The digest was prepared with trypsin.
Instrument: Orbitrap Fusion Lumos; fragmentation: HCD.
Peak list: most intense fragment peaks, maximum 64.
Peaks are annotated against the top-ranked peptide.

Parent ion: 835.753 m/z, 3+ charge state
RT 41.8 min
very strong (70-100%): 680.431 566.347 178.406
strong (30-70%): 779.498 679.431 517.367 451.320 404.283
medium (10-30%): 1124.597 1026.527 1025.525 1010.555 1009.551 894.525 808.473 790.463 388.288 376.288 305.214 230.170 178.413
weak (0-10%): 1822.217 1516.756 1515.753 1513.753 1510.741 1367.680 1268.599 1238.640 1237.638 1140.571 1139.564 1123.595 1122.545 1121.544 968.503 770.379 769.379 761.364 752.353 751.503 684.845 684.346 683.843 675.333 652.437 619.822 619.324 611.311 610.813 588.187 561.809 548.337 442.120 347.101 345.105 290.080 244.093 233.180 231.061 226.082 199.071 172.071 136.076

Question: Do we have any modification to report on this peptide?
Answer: Yes. Present: a TMTpro tag on the N-terminus, carbamidomethylation on C12 and a TMTpro tag on K16.

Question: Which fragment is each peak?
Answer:
136.076 immonium Y
172.071 NG internal
226.082 NE-H2O internal
231.061 DD internal
244.093 NE internal
290.080 C(cam)E internal
305.214 whole tag
345.105 DDN internal
347.101 GC(cam)E internal
376.288 a1
404.283 b1
451.320 y1
517.367 b2
548.337 y2-H2O
566.347 y2
652.437 a3
679.431 y3
680.431 b3
751.503 a4
779.498 b4
790.463 y4-H2O
808.473 y4
894.525 b5
968.503 y5
1009.551 b6
1010.555 b6 isotope
1025.525 y6
1026.527 y6 isotope
1122.545 y7-NH3
1123.595 b7
1124.597 b7 isotope
1139.564 y7
1140.571 y7 isotope
1237.638 b8

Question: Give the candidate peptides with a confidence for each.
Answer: (tmtpro)-VLYVDDNNENGC(cam)ELDK(tmtpro) - 99%

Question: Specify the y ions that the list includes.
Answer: y1, y2, y3, y4, y5, y6 and y7.

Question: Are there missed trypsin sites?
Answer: Zero missed sites.

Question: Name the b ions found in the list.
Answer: b1, b2, b3, b4, b5, b6, b7 and b8.

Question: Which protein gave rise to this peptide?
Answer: Protein Tob1 (TOB1, P50616), residues 111 to 126.